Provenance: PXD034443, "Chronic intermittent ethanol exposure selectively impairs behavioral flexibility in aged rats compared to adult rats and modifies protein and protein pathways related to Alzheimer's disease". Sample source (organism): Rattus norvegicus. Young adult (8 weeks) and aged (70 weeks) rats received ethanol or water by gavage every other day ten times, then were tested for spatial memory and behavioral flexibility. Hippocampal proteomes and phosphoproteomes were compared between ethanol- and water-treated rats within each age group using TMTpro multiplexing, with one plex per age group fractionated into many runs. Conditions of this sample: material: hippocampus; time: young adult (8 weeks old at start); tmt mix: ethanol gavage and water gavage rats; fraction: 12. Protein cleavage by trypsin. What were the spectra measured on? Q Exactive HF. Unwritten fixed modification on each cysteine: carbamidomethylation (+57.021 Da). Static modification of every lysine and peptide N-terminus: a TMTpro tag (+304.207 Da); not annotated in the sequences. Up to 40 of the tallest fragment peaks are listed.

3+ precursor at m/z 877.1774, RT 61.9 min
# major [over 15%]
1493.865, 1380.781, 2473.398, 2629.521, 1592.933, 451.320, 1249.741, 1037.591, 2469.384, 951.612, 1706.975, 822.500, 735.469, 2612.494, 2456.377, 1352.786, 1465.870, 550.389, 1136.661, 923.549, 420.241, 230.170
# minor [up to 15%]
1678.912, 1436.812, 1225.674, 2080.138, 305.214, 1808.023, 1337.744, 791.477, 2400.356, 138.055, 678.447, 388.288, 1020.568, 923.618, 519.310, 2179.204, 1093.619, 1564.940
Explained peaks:
* 451.320 = y1
* 550.389 = y2
* 678.447 = y3
* 735.469 = y4
* 822.500 = y5
* 923.549 = y6
* 1037.591 = y7
* 1136.661 = y8
* 1678.912 = y13
* 420.241 = b1
* 519.310 = b2
* 951.612 = b3
* 1249.741 = b6
* 1380.781 = b7
* 1493.865 = b8
* 1592.933 = b9
* 1706.975 = b10
* 1808.023 = b11
* 2080.138 = b14
* 2179.204 = b15
* 1020.568 = y7-NH3
* 923.618 = a3
* 1352.786 = a7
* 1465.870 = a8
* 1564.940 = a9
* 2629.521 = parent
* 305.214 = whole tag
Sequence: DVKPSNMLVNTSGQVK
Probability correct: 99%
Elemental formula: C96[13C]21H200N24[15N]6O34S | Source protein: Dual specificity mitogen-activated protein kinase kinase 5 (Map2k5, Q62862) | Taxon: Rattus norvegicus | Observed mass: 2628.510 Da